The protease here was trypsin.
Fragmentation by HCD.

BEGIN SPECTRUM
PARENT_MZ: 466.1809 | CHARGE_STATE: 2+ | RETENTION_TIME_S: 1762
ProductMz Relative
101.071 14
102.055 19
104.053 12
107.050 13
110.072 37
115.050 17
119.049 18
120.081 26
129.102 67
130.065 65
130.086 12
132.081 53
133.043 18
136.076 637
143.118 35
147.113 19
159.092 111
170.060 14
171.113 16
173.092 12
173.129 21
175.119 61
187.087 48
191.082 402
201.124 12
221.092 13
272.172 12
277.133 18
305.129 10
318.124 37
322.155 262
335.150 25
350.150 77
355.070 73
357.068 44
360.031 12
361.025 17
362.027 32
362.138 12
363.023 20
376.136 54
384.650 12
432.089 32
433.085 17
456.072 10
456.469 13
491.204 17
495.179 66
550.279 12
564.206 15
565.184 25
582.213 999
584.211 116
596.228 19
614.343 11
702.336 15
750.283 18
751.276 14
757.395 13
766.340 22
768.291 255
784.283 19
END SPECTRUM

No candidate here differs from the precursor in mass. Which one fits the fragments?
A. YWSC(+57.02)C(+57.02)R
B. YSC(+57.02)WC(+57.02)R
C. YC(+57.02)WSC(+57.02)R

Answer A: YWSC(+57.02)C(+57.02)R.

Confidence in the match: 0.99
Assigned peaks:
| m/z | ion |
|---|---|
| 133.043 | C(cam) immonium |
| 136.076 | Y immonium |
| 159.092 | W immonium |
| 175.119 | y1 |
| 318.124 | y2-NH3 |
| 322.155 | a2 |
| 335.150 | y2 |
| 350.150 | b2 |
| 376.136 | y5-NH3²⁺ |
| 384.650 | y5²⁺ |
| 495.179 | y3 |
| 564.206 | y4-H2O |
| 565.184 | y4-NH3 |
| 582.213 | y4 |
| 750.283 | y5-H2O |
| 768.291 | y5 |